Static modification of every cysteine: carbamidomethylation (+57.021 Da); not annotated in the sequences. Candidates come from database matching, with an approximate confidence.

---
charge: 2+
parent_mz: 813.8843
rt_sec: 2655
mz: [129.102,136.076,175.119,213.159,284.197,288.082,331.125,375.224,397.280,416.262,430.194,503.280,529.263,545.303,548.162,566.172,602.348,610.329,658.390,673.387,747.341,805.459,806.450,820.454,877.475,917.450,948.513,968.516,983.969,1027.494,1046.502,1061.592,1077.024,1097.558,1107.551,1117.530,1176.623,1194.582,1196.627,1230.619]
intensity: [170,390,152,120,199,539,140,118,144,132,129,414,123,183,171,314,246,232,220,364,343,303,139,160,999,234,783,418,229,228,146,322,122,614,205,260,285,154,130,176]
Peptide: DGDYDLAGFAVGAVEK (99%)
Formula: C72H107N17O26
Precursor error: -2.0 ppm
Explained intensity: 49%
Cleavages seen: 10 of 15
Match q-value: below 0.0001
Protein: Trifunctional purine biosynthetic protein adenosine-3 (NEZAVI_LOCUS7005, A0A9P0H7S6)
Location: 598-613
Taxon: Nezara viridula
Observed mass: 1625.754 Da
Order not shown by the fragments: D1-D3, G12-A13, V14-K16
Assignments: 375.224 y(3), 503.280 y(5), 602.348 y(6), 673.387 y(7), 820.454 y(8), 877.475 y(9), 948.513 y(10), 1061.592 y(11), 1176.623 y(12), 288.082 b(3), 566.172 b(5), 129.102 y(1)-H2O, 548.162 b(5)-H2O, 136.076 immonium Y
Looks chimeric with: VIAIIAEGIPENMTR, charge 2, m/z 813.95; its peaks: 175.119 y(1), 213.159 b(2), 284.197 b(3), 397.280 b(4), 747.341 y(6), 917.450 y(8), 1117.530 y(10), 1230.619 y(11)

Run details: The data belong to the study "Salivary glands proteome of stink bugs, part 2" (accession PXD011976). Sample species: Nezara viridula. Sample conditions: material: salivary glands; sex and stage: mature female; extract: soluble protein extract, trypsin digest. The digestion used trypsin. Instrument for these spectra: Q Exactive Plus.